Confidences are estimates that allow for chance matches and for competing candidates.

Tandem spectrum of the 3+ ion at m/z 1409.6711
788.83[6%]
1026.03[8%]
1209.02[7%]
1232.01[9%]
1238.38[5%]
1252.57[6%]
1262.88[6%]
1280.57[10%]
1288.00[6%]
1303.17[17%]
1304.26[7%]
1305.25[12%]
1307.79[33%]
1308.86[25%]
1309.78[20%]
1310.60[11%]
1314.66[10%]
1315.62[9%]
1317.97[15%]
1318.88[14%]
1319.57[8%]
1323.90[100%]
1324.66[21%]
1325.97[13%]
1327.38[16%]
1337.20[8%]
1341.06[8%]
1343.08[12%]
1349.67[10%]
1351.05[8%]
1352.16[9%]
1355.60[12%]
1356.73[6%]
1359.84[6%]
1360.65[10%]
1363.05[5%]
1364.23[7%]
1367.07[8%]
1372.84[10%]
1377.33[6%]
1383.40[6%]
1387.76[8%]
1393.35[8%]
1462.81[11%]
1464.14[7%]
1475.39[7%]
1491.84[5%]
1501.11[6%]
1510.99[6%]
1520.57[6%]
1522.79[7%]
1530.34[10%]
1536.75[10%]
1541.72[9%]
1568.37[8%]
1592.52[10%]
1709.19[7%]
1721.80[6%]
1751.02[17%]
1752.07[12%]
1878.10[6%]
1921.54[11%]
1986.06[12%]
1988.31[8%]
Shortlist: {"YEEMSSAVAPLPPPSELPKSDDSAFVIVDEEPELDDPLV": 0.30, "VIAVDFGSAGRDGIDRYPYYM(+15.99)NHADIAWPDGASDGAVLR": 0.15, "another sequence or form": 0.55}
The evidence is split between these peptides.
Measured neutral mass: 4225.991 Da
Ion assignments, assuming the first: y11-18 (1252.57); b25-18^2 (1314.66); b25^2 (1323.90); y24-18^2 (1327.38); b26-18^2 (1364.23); b13 (1372.84); b29^2 (1536.75); b30-18^2 (1592.52); y33^2 (1751.02)

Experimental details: In terms of species, the sample is from Selaginella moellendorffii. Sample details: run type: fraction series; material: green tissue; extract: native protein extract, size exclusion chromatography; fraction: SEC fraction 12. Protease used: trypsin. Instrument = Orbitrap Fusion Lumos. Expect fragment mass errors of up to 0.5 m/z.